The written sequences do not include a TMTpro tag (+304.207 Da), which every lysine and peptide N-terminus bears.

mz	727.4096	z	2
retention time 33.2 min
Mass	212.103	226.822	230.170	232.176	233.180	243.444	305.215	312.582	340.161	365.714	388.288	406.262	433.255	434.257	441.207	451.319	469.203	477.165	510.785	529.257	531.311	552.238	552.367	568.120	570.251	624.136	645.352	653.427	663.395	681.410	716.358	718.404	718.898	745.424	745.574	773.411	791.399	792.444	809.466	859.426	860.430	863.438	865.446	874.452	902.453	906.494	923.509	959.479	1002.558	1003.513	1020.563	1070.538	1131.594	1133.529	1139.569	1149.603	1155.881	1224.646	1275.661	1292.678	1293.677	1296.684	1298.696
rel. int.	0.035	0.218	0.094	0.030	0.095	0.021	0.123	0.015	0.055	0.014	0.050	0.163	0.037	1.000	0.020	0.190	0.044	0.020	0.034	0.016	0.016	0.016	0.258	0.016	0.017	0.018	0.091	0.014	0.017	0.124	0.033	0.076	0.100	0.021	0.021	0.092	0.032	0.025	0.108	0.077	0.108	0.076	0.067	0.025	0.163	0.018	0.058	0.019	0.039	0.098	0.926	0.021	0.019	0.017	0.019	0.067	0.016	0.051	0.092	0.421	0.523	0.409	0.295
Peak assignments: 451.319 y1 | 552.367 y2 | 681.410 y3 | 809.466 y4 | 923.509 y5 | 1020.563 y6 | 510.785 y6(2+) | 434.257 b1 | 531.311 b2 | 645.352 b3 | 773.411 b4 | 902.453 b5 | 663.395 y3-18 | 792.444 y4-17 | 1002.558 y6-18 | 406.262 a1 | 874.452 a5 | 718.404 prec-18(2+) | 718.898 prec-17(2+) | 212.103 internal-PN | 340.161 internal-PNQ | 469.203 internal-PNQE | 570.251 internal-PNQET | 305.215 intact tag
Sequences that fit:
  EPNQETK (0.99)
Monoisotopic mass: 1452.8070 Da
Matched intensity: 54%
Source protein: carbonic anhydrase (Bd1735, Q6MMA1)
Protein positions: 72-78
Protein's organism: Bdellovibrio bacteriovorus
Observed mass: 1452.805 Da

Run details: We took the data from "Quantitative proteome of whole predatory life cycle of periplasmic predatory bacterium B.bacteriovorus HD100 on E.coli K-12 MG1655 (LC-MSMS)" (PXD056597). Taxon: Bdellovibrio bacteriovorus HD100. Sample conditions: strain: HD100 and K-12 MG1655; material: cell pellet; genotype: wild type; medium: Ca/HEPES buffer. Protease: trypsin. Acquired on Orbitrap Fusion Lumos.